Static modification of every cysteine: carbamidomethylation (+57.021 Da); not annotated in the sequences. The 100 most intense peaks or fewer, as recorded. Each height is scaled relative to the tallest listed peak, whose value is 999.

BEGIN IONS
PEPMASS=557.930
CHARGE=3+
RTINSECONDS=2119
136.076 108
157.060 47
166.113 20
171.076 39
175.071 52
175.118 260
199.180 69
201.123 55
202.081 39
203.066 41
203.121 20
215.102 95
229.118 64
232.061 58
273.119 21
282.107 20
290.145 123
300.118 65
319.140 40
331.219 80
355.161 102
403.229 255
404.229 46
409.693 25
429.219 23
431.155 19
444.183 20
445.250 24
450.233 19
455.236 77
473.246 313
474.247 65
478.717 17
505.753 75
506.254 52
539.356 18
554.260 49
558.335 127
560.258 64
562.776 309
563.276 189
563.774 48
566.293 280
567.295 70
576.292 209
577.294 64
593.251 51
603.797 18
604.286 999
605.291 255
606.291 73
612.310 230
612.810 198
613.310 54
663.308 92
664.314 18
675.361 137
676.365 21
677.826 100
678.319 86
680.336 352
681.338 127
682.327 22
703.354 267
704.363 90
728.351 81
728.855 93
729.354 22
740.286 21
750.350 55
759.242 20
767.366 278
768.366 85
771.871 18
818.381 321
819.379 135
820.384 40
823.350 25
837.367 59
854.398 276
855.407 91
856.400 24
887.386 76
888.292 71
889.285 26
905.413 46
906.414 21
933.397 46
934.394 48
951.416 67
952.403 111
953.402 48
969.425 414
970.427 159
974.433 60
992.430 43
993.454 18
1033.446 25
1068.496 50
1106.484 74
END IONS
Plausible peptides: {"RQSTMVN[+0.9840]SSNYLDR": 0.99}
Elemental formula: C67H110N22O26S | Matched intensity: 70% | Cleavages seen: 10 of 13
Matched peaks:
- 175.118: y1
- 290.145: y2
- 403.229: y3
- 566.293: y4
- 680.336: y5
- 767.366: y6
- 854.398: y7
- 969.425: y8
- 1068.496: y9
- 473.246: b4
- 604.286: b5
- 703.354: b6
- 818.381: b7
- 409.693: b7^2
- 905.413: b8
- 1106.484: b10
- 273.119: y2-NH3
- 663.308: y5-NH3
- 837.367: y7-NH3
- 951.416: y8-H2O
- 952.403: y8-NH3
- 455.236: b4-H2O
- 974.433: b9-H2O
- 445.250: a4
- 576.292: a5
- 675.361: a6
- 157.060: int SS-H2O
- 175.071: int SS
- 201.123: int LD-CO
- 202.081: int SN
- 203.066: int N[+0.9840]S
- 215.102: int VN[+0.9840]
- 229.118: int LD
- 136.076: imm. Y
- 404.229: y3+i
- 474.247: b4+i
- 567.295: y4+i
- 577.294: a5+i
- 605.291: b5+i
- 606.291: b5+2i
- 664.314: y5-NH3+i
- 676.365: a6+i
- 681.338: y5+i
- 704.363: b6+i
- 768.366: y6+i
- 819.379: b7+i
- 820.384: b7+2i
- 855.407: y7+i
- 906.414: b8+i
- 953.402: y8-NH3+i
- 970.427: y8+i

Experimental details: Organism(s): Homo sapiens. The proteins had been digested by trypsin. Fragmentation was done with HCD.